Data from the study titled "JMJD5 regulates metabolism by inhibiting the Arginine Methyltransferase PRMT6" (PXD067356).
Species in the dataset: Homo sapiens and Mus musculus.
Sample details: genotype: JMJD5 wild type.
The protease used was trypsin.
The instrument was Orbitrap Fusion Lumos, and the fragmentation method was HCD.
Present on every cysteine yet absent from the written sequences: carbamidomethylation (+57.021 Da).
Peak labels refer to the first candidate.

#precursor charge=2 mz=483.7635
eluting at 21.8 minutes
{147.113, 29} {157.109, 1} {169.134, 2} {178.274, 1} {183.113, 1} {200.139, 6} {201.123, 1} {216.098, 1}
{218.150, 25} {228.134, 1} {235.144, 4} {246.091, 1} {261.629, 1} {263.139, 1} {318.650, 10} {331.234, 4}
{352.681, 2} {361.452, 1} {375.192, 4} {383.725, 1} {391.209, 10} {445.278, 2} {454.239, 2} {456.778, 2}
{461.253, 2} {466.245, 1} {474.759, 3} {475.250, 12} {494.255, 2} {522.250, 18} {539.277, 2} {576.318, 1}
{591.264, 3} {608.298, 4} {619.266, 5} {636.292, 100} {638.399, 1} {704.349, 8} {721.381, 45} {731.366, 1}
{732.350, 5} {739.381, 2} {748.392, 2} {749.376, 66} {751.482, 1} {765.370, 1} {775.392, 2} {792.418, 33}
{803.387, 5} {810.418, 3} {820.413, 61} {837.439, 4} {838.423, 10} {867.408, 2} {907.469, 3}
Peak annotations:
- y1, 147.113
- y2-H2O, 200.139
- y2-NH3, 201.123
- y2, 218.150
- internal NL, 228.134
- internal MN, 246.091
- b4++, 261.629
- b5++, 318.650
- y3, 331.234
- b6++, 375.192
- b3, 391.209
- y4, 445.278
- p-H2O++, 474.759
- p-NH3++, 475.250
- a4, 494.255
- b4, 522.250
- y5, 576.318
- a5, 608.298
- b5-NH3, 619.266
- b5, 636.292
- a6, 721.381
- b6-H2O, 731.366
- b6-NH3, 732.350
- y6, 739.381
- b6, 749.376
- a7, 792.418
- b7-NH3, 803.387
- y7, 810.418
- b7, 820.413
Candidates:
1) RAYMNLAK 0.99
Formula: C42H71N13O11S | Precursor mass error: +0.8 ppm | Explained intensity: 88% | Source protein: Mediator of RNA polymerase II transcription subunit 12 (MED12, Q93074) | Residues: 1611-1618 | Taxon: Homo sapiens | Neutral mass: 965.512 Da | Residues the ladder does not order: none